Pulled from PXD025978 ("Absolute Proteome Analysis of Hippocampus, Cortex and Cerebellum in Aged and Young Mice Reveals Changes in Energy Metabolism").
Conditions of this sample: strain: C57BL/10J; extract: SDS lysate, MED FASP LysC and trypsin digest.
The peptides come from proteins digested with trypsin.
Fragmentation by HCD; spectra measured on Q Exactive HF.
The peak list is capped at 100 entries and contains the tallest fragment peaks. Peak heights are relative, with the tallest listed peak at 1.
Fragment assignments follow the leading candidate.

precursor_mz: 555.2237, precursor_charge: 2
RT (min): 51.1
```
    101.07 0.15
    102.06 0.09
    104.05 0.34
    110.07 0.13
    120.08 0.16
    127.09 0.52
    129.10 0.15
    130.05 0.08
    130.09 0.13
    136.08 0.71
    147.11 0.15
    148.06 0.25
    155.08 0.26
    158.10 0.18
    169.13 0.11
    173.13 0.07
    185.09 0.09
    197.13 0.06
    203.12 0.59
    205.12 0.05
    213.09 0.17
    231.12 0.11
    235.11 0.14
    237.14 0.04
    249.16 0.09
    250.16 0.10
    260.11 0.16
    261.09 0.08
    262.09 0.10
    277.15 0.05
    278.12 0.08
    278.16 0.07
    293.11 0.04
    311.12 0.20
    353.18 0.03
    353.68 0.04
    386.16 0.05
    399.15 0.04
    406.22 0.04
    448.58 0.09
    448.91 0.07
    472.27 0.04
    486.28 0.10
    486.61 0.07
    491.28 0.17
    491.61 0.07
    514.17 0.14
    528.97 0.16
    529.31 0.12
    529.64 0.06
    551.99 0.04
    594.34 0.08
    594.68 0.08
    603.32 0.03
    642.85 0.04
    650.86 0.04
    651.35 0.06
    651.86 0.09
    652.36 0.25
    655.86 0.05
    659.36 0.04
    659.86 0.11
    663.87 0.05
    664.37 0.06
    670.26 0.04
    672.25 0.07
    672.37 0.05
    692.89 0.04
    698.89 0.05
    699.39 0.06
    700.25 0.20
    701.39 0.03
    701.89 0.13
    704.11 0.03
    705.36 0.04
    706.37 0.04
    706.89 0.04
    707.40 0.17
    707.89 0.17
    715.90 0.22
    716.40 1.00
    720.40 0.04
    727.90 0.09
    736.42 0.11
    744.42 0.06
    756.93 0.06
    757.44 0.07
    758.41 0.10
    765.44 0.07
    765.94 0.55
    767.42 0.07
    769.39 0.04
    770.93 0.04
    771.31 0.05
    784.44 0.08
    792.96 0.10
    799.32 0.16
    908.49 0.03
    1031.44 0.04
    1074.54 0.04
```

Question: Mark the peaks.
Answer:
mz,ion
148.06,y1 +E
311.12,y2 +Y
399.15,b4
514.17,b5 +D
700.25,b6 +W
799.32,b7 +V
130.05,y1-H2O
293.11,y2-H2O
102.06,imm(E)
110.07,imm(H)
136.08,imm(Y)

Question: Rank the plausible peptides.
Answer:
1. SCAHDWVYE - 98%